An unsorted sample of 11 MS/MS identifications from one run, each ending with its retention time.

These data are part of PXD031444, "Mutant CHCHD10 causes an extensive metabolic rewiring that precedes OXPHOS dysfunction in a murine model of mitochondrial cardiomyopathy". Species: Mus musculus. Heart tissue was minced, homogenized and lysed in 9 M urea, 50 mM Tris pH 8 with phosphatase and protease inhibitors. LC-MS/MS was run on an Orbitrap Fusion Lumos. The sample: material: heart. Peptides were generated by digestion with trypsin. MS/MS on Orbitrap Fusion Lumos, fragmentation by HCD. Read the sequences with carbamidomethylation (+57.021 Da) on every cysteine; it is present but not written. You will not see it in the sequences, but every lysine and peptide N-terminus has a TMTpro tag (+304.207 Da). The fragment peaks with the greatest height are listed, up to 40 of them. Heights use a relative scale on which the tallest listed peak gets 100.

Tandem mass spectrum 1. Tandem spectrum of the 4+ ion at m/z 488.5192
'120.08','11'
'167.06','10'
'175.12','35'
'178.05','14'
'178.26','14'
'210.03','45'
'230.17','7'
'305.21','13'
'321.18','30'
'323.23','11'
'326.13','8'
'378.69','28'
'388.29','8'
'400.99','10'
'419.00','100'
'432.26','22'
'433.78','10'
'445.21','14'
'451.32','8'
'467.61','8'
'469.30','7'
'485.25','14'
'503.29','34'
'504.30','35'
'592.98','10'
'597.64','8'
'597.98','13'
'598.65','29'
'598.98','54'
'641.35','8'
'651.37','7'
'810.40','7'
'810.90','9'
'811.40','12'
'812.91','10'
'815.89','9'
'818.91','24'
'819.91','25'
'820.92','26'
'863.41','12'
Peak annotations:
175.12  y1
485.25  y3
641.35  y4
321.18  y4++
378.69  y5++
433.78  b2++
469.30  b3++
120.08  imm F
305.21  cleaved tag
Best hit: EKAEEDRYFR (secure)
RT (min): 26.8

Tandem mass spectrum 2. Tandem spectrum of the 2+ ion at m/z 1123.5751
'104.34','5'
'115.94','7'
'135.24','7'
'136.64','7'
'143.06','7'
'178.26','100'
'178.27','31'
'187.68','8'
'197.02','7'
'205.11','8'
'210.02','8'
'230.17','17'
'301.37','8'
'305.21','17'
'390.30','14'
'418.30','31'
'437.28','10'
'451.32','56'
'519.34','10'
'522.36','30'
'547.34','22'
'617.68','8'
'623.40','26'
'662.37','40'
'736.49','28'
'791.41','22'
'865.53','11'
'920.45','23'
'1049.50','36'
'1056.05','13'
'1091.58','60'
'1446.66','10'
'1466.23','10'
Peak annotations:
451.32  y1
522.36  y2
623.40  y3
736.49  y4
865.53  y5
418.30  b1
547.34  b2
662.37  b3
791.41  b4
920.45  b5
1049.50  b6
1446.66  b10-CH4SO
390.30  a1
519.34  a2
1091.58  prec-CH4SO++
305.21  cleaved tag
Best hit: LEDEEEM(ox)NAELTAK (secure)
RT (min): 49.2

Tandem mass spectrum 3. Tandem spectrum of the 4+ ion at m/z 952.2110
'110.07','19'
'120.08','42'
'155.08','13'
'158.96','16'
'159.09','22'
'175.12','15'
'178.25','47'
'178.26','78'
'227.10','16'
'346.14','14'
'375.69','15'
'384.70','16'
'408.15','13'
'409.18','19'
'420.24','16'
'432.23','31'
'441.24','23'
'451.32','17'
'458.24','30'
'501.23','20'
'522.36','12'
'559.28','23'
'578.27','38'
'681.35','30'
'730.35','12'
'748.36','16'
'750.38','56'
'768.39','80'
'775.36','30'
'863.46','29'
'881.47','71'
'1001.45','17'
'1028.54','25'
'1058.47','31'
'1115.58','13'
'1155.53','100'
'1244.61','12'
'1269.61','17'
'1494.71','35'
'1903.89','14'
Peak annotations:
175.12  y1
458.24  y4
559.28  y5
775.36  y7
1001.45  y9
501.23  y9++
1058.47  y10
1155.53  y11
578.27  y11++
1494.71  y14
420.24  b1
681.35  b3
768.39  b4
881.47  b5
1028.54  b6
1115.58  b7
1244.61  b8
1269.61  b20++
750.38  b4-H2O
863.46  b5-H2O
155.08  int(PG)
227.10  int(PE)
409.18  int(PSHS)
110.07  imm H
120.08  imm F
159.09  imm W
Best hit: DFNSIFSEMGAWTLPSHSPELPGPESETPGER (secure)
RT (min): 107.6

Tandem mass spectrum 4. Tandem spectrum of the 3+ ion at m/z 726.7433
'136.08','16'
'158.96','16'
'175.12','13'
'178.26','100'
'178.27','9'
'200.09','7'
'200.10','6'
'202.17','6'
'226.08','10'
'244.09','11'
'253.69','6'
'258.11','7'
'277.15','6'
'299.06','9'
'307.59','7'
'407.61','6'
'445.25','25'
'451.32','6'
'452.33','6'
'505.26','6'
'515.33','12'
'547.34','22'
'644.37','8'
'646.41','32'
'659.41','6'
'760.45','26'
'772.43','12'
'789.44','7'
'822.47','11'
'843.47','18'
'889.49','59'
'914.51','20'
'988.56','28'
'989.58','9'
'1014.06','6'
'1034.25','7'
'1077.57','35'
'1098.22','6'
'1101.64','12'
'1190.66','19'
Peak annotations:
175.12  y1
515.33  y4
644.37  y5
772.43  y6
843.47  y7
914.51  y8
1077.57  y9
1190.66  y10
547.34  b2
646.41  b3
760.45  b4
889.49  b5
988.56  b6
1101.64  b7
200.10  int(AQ)
226.08  int(NE-H2O)
244.09  int(NE)
258.11  int(QE)
277.15  int(IY)
136.08  imm Y
Best hit: ELVNEVIYAAQENLIR (secure)
RT (min): 115.5

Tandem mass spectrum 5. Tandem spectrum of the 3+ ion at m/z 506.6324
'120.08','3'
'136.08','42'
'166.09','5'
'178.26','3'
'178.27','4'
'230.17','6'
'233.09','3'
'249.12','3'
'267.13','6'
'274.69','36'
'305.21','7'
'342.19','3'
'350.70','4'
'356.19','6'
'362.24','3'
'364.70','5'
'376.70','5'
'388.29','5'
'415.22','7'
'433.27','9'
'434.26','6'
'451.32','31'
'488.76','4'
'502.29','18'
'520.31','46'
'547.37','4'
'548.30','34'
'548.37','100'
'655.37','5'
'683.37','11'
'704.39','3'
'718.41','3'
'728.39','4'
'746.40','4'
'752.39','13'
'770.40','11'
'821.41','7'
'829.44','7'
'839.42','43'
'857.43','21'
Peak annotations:
451.32  y1
548.37  y2
274.69  y2++
362.24  b1
433.27  b2
520.31  b3
683.37  b4
770.40  b5
857.43  b6
502.29  b3-H2O
752.39  b5-H2O
839.42  b6-H2O
655.37  a4
829.44  a6
136.08  imm Y
305.21  cleaved tag
Best hit: GASYSSIPK (secure)
RT (min): 38.5

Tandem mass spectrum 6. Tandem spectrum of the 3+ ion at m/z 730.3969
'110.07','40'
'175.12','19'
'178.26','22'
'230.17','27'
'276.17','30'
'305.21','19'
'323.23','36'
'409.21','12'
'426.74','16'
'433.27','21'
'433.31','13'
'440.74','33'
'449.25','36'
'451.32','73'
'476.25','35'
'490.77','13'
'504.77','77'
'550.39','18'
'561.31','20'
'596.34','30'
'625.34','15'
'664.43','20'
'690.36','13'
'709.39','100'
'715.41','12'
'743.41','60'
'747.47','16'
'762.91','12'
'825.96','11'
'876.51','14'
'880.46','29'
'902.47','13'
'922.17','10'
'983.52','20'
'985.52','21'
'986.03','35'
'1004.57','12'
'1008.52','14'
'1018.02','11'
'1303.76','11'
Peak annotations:
451.32  y1
550.39  y2
664.43  y3
433.27  b1
596.34  b2
743.41  b3
880.46  b4
440.74  b4++
1008.52  b5
504.77  b5++
561.31  b6++
625.34  b7++
433.31  y1-H2O
747.47  y4-CH4SO
876.51  y5-CH4SO
1004.57  y6-CH4SO
715.41  a3
110.07  imm H
305.21  cleaved tag
Best hit: QYFHQLQEM(ox)NVK (secure)
RT (min): 48.6

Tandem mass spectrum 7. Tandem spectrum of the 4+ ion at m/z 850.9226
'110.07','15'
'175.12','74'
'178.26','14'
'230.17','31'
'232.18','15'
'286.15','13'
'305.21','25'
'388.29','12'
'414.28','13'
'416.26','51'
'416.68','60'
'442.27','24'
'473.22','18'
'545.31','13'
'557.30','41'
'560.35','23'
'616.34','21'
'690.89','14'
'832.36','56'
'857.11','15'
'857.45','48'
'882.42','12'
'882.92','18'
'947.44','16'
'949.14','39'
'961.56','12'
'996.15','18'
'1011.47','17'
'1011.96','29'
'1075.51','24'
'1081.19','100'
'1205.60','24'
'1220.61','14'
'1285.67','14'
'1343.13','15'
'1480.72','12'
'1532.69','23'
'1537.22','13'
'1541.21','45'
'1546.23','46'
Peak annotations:
175.12  y1
416.26  y3
545.31  y4
616.34  y5
560.35  y7++
857.11  y18+++
442.27  b1
557.30  b2
832.36  b4
416.68  b4++
473.22  b5++
882.42  b11++
1011.47  b13++
286.15  y2-NH3
414.28  a1
110.07  imm H
305.21  cleaved tag
882.92  b11++ iso1
1011.96  b13++ iso1
Best hit: HDCDLLREQYEEEMEAKAELQR (secure)
RT (min): 61.6

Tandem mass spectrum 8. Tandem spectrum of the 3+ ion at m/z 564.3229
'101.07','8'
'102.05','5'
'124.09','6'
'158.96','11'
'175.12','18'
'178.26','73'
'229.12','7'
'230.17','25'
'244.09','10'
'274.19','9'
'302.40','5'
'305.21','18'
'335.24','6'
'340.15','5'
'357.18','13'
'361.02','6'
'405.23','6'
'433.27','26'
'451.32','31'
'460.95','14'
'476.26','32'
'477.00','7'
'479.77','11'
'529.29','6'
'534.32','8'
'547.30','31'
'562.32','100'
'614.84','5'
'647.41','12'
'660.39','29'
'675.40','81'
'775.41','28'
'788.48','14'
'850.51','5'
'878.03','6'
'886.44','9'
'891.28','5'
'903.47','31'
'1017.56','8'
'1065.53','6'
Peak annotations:
175.12  y1
274.19  y2
405.23  y3
476.26  y4
547.30  y5
660.39  y6
775.41  y7
903.47  y8
433.27  b1
562.32  b2
675.40  b3
788.48  b4
886.44  y8-NH3
534.32  a2
647.41  a3
229.12  int(DL)
244.09  int(QD)
357.18  int(IQD)
101.07  imm Q
102.05  imm E
305.21  cleaved tag
Best hit: QEIIQDLAAMVR (secure)
RT (min): 105.2

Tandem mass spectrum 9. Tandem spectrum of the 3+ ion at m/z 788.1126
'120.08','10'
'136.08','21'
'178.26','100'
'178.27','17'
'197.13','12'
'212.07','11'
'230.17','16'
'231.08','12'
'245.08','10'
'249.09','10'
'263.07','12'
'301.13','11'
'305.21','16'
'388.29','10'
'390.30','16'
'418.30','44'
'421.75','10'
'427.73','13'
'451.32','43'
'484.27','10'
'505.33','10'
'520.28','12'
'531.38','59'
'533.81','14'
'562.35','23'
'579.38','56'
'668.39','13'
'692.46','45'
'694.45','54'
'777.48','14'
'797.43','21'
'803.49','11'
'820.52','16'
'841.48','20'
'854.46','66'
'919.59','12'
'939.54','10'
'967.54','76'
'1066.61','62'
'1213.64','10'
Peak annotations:
451.32  y1
579.38  y2
692.46  y3
820.52  y4
919.59  y5
505.33  b2
668.39  b3
797.43  b4
854.46  b5
967.54  b6
1066.61  b7
1213.64  b8
562.35  y2-NH3
803.49  y4-NH3
231.08  int(M(ox)T-H2O)
249.09  int(M(ox)T)
136.08  imm Y
305.21  cleaved tag
Best hit: SLYEGLVM(ox)TEVQIQK (secure)
RT (min): 83.7

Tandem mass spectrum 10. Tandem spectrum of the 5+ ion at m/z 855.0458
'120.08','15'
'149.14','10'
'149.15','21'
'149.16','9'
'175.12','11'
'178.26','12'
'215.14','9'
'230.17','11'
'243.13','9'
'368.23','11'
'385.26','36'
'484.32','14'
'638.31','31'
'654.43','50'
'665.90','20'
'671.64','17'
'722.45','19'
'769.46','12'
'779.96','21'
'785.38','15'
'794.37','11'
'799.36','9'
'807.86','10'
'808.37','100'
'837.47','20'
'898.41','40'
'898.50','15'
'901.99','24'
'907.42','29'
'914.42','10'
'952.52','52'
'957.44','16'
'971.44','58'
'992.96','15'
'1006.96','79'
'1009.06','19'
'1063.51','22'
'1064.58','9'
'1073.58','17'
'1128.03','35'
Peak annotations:
175.12  y1
385.26  y3
484.32  y4
654.43  y6
769.46  y7
898.50  y8
665.90  y9++
722.45  y10++
779.96  y11++
837.47  y12++
901.99  y13++
952.52  y14++
1009.06  y15++
1073.58  y16++
638.31  b3
785.38  b4
914.42  b5
808.37  b11++
907.42  b13++
971.44  b14++
1006.96  b15++
1063.51  b16++
1128.03  b17++
368.23  y3-NH3
1064.58  y16-H2O++
799.36  b11-H2O++
898.41  b13-H2O++
215.14  int(LT)
243.13  int(LE)
120.08  imm F
Best hit: SMDFEEAERSEPTQALELTEDDIKEDGIVPLR (probable)
RT (min): 93.9

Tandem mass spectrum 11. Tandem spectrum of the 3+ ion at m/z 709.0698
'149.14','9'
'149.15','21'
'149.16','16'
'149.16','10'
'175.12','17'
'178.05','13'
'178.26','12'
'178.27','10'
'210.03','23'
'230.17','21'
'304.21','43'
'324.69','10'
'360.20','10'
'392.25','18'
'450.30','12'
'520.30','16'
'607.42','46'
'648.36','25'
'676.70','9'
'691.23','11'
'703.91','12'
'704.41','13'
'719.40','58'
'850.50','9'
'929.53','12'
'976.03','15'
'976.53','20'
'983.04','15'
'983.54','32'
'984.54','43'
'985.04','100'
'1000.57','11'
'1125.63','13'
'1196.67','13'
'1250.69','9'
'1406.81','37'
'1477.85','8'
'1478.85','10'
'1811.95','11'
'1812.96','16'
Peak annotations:
175.12  y1
607.42  y2
304.21  y2++
850.50  y5
1125.63  y7
1196.67  y8
1406.81  y10
703.91  y10++
1477.85  y11
392.25  b1
520.30  b2
648.36  b3
719.40  b4
929.53  b6
1000.57  b7
1478.85  y11 iso1
Best hit: SQQAPLAFQAGDKR (secure)
RT (min): 39.8